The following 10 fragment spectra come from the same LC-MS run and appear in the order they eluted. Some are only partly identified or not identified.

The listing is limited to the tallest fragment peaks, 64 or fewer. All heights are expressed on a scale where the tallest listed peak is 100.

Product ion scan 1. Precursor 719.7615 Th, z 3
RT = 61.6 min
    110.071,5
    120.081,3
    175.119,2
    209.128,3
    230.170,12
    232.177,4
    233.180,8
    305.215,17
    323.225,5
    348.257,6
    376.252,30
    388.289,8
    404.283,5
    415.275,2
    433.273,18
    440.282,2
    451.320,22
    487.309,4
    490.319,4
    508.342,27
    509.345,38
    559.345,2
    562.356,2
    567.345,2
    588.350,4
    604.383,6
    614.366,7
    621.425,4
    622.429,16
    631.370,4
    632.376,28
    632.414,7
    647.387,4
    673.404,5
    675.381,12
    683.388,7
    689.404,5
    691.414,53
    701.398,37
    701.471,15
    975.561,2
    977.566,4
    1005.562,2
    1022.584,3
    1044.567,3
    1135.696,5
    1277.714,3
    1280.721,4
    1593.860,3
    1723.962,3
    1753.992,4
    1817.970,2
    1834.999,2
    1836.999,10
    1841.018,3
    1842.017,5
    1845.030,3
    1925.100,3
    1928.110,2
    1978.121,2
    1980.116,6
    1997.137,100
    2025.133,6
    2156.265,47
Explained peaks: whole tag = 305.215, b1 = 404.283, y1 = 451.320, y4-H2O++ = 559.345, b2 = 567.345, y6-H2O++ = 673.404, b6-NH3 = 1005.562, b6 = 1022.584, y4 = 1135.696, y9 = 1753.992
Call: (+304.21)-VYINLDK(+304.21)ETK(+304.21) with a sodium ion in place of a proton (+21.982 Da) (unlocalised)
Confidence: very low
Close rivals: none

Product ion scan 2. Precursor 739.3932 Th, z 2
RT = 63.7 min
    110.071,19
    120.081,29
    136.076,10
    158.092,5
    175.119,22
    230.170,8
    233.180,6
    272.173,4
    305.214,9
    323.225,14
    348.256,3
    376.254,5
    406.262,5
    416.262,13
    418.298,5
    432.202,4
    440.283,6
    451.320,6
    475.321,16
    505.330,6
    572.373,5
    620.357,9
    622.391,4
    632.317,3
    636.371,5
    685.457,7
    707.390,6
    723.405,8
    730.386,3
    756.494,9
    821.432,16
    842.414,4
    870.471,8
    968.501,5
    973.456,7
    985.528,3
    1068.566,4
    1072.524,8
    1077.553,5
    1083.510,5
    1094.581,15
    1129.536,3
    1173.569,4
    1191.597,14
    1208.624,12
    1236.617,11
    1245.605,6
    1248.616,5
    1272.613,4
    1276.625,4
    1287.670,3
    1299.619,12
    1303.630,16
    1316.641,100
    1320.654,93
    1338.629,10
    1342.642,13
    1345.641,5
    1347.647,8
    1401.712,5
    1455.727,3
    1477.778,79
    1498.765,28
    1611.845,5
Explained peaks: imm(F) = 120.081, imm(Y) = 136.076, y1-NH3 = 158.092, y1 = 175.119, whole tag = 305.214, b1 = 406.262, b2 = 505.330, b3 = 636.371, b4 = 723.405, prec-H2O++ = 730.386, y7 = 842.414, b5 = 870.471, y8 = 973.456, y9 = 1072.524, prec = 1477.778
Call: (+304.21)-TVMSFYNGVR
Confidence: high
Close rivals: none
Bonds covered: 6 of 9

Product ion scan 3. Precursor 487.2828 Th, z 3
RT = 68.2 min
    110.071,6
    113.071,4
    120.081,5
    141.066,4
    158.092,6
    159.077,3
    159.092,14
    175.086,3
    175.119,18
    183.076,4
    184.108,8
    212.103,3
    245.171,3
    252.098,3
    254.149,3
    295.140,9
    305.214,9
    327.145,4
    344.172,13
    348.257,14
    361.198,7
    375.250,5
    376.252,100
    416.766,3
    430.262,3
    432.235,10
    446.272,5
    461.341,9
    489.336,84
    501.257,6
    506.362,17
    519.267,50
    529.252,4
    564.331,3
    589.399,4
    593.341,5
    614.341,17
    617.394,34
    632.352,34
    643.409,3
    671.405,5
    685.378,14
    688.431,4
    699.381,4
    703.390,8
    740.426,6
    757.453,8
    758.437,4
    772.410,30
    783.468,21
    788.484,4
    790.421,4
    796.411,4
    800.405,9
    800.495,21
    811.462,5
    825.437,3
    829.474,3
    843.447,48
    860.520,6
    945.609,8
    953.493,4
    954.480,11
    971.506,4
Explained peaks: int. AS(-18.01)-CO = 113.071, int. AS(-18.01) = 141.066, y1-NH3 = 158.092, int. SA = 159.077, imm(W) = 159.092, y1 = 175.119, int. AS(-18.01)A = 212.103, int. S(-18.01)AL = 254.149, whole tag = 305.214, y2-NH3 = 344.172, a1 = 348.257, y2 = 361.198, b1 = 376.252, y3 = 432.235, a2 = 461.341, b2 = 489.336, y4-H2O = 501.257, y4 = 519.267, a3 = 589.399, y5-H2O = 614.341, b3 = 617.394, y5 = 632.352, b4-NH3 = 671.405, y6-H2O = 685.378, b4 = 688.431, y6 = 703.390, b5-NH3 = 740.426, b5 = 757.453, y7 = 772.410, b6-NH3 = 811.462, y8-H2O = 825.437, y8 = 843.447, y9-H2O = 953.493, y9-NH3 = 954.480, y9 = 971.506
Call: (+304.21)-ALQAS(-18.01)ALSAWR
Confidence: high
Close rivals: none
Bonds covered: 10 of 10

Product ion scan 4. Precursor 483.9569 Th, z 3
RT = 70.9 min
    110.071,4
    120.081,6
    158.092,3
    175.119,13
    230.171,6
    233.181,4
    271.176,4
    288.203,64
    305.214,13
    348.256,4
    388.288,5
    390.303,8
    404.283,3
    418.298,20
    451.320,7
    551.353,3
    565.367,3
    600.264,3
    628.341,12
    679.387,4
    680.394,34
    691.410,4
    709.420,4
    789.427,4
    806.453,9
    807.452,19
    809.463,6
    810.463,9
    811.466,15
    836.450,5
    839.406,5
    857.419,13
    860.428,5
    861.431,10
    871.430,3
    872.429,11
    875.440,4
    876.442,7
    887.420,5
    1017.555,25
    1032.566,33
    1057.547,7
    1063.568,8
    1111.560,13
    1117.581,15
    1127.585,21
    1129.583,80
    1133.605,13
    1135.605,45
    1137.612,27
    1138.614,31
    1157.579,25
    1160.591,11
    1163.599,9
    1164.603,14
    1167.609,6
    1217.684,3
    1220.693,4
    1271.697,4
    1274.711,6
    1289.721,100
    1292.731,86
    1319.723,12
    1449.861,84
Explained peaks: no assignments
Call: none found

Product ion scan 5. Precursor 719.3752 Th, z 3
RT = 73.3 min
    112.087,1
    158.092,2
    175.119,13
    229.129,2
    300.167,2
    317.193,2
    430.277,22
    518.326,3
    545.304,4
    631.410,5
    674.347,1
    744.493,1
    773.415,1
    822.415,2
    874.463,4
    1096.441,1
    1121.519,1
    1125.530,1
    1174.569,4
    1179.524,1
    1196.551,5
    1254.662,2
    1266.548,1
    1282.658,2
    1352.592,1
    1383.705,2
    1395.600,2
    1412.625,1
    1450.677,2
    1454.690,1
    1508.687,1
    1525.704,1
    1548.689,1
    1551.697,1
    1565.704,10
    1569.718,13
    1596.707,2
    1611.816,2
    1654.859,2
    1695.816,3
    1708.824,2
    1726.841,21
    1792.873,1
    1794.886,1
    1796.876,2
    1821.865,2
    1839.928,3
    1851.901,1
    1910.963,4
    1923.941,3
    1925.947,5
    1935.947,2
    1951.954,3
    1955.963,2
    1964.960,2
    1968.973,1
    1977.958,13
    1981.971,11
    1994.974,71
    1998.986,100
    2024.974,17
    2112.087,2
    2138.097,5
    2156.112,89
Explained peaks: imm(R-NH3) = 112.087, y1-NH3 = 158.092, y1 = 175.119, y2-NH3 = 229.129, y3-NH3 = 300.167, y3 = 317.193, y4 = 430.277, b3 = 518.326, y5 = 545.304, b4 = 631.410, y6 = 674.347, b5 = 744.493, y7 = 773.415, y8 = 874.463, y11 = 1174.569, a10 = 1254.662, b10 = 1282.658, b11 = 1383.705, y13-NH3 = 1395.600, y13 = 1412.625, y14-NH3 = 1508.687, y14 = 1525.704, b13 = 1611.816, y16 = 1695.816, b14-H2O = 1708.824, b14 = 1726.841, y17 = 1794.886, b15 = 1839.928, b16 = 1910.963, b17-NH3 = 1964.960, prec = 2156.112
Call: (+304.21)-GVGIISEGNETVEDIAAR, carrying a sodium ion in place of a proton (+21.982 Da) at an undetermined site
Confidence: high
Close rivals: none

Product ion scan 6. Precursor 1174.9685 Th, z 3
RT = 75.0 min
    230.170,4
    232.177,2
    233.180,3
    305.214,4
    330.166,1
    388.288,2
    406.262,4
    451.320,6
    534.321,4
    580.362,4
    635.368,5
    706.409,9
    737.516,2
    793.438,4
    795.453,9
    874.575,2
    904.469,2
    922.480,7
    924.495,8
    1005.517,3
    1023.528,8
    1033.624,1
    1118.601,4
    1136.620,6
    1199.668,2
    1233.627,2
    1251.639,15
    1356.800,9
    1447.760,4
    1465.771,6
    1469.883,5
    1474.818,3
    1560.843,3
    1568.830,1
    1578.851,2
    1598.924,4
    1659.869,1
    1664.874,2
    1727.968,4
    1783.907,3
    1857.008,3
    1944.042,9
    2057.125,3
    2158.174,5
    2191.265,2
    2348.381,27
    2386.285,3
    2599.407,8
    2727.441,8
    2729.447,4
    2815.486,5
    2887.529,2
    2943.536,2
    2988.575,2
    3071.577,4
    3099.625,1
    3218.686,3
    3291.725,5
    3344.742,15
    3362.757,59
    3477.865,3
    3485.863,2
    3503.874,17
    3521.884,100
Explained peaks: whole tag = 305.214, int. TLD = 330.166, b1 = 406.262, y1 = 451.320, b2 = 534.321, y2 = 580.362, b3 = 635.368, b4 = 706.409, b5 = 793.438, y4 = 795.453, b6-H2O = 904.469, b6 = 922.480, y5 = 924.495, b7-H2O = 1005.517, b7 = 1023.528, b8-H2O = 1118.601, b8 = 1136.620, b9-H2O = 1233.627, b9 = 1251.639, y6 = 1356.800, b11-H2O = 1447.760, b11 = 1465.771, y7 = 1469.883, b12-H2O = 1560.843, b12 = 1578.851, y8 = 1598.924, y9 = 1727.968, y10 = 1857.008, y11 = 1944.042, y12 = 2057.125, y13 = 2158.174, y15 = 2386.285, b19 = 2727.441, y18 = 2729.447, y20 = 2887.529, y21 = 2988.575, b22 = 3071.577, y22-NH3 = 3099.625, prec = 3521.884
Call: (+304.21)-TQTASETLDITISEEEIK(+304.21)ESQEK(+304.21) as its M+1 isotope
Confidence: very high
Close rivals: none
Bonds covered: 21 of 22

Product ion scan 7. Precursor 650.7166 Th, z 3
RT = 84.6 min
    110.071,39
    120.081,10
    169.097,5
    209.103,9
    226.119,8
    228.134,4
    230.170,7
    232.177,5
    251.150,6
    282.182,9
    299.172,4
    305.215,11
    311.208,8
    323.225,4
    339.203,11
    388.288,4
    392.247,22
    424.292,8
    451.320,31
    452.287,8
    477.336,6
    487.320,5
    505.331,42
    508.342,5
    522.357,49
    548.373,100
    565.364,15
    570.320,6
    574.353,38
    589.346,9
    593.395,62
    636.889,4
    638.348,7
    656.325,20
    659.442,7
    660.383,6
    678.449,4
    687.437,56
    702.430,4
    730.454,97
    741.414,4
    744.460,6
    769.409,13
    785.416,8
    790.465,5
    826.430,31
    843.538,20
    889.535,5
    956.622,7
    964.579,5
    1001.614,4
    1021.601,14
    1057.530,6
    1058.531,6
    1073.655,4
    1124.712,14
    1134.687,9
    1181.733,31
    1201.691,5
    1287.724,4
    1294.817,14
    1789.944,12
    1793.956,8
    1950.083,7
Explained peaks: imm(H) = 110.071, int. PA = 169.097, int. HA = 209.103, int. GPA = 226.119, int. IH = 251.150, int. PAL = 282.182, whole tag = 305.215, int. LGPA = 339.203, b1 = 392.247, y1 = 451.320, a2 = 477.336, b2-H2O = 487.320, b2 = 505.331, y2 = 522.357, y3 = 593.395, b3 = 656.325, y4 = 730.454, b12-H2O++ = 741.414, b4 = 769.409, b5 = 826.430, y5 = 843.538, y6 = 956.622, y8 = 1124.712, y9 = 1181.733, y10 = 1294.817
Call: (+304.21)-SLC(+47.98)LGPALIHAAK(+304.21)
Confidence: high
Close rivals: none
Bonds covered: 11 of 12

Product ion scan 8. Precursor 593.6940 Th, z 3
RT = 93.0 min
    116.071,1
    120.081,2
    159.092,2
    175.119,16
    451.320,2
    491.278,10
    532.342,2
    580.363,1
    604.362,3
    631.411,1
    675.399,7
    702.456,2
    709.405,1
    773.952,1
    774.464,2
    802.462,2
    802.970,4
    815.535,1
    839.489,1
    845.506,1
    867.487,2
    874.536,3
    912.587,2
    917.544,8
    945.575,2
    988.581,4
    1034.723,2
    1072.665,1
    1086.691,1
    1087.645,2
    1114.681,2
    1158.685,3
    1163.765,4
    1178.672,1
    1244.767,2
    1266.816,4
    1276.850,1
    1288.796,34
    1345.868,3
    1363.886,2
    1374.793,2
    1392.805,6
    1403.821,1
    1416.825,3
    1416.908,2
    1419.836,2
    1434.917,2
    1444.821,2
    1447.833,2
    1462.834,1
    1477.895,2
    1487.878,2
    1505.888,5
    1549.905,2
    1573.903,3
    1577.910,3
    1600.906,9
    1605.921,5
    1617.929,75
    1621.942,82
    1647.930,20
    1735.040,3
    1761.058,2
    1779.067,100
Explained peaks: no assignments
Call: unassigned

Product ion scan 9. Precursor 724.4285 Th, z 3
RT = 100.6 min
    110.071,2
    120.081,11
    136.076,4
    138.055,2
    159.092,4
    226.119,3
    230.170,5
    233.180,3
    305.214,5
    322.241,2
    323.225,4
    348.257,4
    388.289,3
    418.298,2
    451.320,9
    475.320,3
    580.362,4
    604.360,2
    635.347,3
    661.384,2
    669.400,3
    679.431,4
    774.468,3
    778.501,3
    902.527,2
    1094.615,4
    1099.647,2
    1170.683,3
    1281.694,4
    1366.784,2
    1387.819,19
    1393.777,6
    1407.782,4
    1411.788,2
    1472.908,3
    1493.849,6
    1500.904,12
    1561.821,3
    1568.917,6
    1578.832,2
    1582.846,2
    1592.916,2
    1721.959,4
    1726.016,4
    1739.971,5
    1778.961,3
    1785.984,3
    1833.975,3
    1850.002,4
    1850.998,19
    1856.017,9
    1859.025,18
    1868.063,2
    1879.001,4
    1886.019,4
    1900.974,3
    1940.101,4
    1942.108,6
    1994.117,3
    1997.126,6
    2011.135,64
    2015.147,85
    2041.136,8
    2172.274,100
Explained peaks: no assignments
Call: unidentified

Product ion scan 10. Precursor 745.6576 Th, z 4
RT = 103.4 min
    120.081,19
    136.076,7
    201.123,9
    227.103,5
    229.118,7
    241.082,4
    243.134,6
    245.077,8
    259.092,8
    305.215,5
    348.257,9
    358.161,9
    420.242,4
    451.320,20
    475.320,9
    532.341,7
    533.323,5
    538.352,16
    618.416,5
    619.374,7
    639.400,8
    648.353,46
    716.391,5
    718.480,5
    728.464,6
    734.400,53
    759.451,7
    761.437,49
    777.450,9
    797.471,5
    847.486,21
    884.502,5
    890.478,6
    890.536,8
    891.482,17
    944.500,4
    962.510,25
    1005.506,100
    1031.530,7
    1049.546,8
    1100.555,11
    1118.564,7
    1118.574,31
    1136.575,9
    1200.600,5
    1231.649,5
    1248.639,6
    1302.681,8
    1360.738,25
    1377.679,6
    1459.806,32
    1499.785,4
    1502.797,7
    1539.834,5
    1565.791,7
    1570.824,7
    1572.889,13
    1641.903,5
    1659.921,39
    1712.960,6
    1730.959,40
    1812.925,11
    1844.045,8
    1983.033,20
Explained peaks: no assignments
Call: no confident match

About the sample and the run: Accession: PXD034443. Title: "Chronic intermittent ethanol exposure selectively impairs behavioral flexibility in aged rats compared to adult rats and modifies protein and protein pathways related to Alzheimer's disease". Species sampled: Rattus norvegicus. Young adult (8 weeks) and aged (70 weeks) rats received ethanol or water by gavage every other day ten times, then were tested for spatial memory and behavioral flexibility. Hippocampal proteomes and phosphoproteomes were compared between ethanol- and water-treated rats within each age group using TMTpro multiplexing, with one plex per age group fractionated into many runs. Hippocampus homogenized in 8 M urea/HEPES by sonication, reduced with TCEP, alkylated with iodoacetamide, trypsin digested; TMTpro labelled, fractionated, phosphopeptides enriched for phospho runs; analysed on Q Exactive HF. Experimental condition: material: hippocampus; time: aged (70 weeks old at start); tmt mix: ethanol gavage and water gavage rats; fraction: 14. The digest was prepared with trypsin. Instrument | Q Exactive HF.